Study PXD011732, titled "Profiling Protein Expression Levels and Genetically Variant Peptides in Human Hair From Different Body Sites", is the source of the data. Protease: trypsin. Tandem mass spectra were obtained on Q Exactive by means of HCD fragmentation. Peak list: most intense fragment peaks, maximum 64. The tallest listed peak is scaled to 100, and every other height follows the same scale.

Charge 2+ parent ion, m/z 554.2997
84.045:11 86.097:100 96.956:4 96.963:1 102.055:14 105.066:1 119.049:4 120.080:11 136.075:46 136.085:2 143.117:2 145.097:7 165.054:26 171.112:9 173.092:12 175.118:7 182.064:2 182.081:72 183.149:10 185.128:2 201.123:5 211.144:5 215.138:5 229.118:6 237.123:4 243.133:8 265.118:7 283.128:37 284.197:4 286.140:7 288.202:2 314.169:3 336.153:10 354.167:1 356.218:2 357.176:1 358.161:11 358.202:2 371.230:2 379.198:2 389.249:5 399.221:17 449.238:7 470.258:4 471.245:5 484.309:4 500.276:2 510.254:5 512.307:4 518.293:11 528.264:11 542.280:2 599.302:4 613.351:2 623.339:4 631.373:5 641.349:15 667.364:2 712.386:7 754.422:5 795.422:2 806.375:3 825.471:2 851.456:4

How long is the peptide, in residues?
Peptide length = 10 residues.

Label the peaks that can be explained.
mz,ion
84.045,immonium E-H2O
86.097,immonium L/I
102.055,immonium E
136.075,immonium Y
143.117,a2
145.097,int. AT-CO
171.112,b2
173.092,int. AT
182.081,y1
185.128,int. IA
201.123,int. LD-CO
215.138,int. IE-CO
229.118,int. LD
243.133,int. IE
265.118,y2-H2O
283.128,y2
284.197,b3
286.140,int. GLD
314.169,int. EIA
336.153,y3-H2O
354.167,y3
356.218,int. IEI
358.161,int. DIE
371.230,a4
399.221,b4
449.238,y4-H2O
471.245,int. LDIE
484.309,a5
512.307,b5
613.351,a6
623.339,b6-H2O
641.349,b6
825.471,b8

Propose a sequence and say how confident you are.
  LGLDIEIATY - very strong

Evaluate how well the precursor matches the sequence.
That is an error of -1.0 ppm, since the calculated m/z is 554.3002.

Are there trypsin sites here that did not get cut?
No, none.

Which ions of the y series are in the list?
y1, y2 and y3.

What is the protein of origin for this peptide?
Keratin, type II cuticular Hb2 (KRT82, Q9NSB4), residues 411 to 420 (shared; other genes: 5).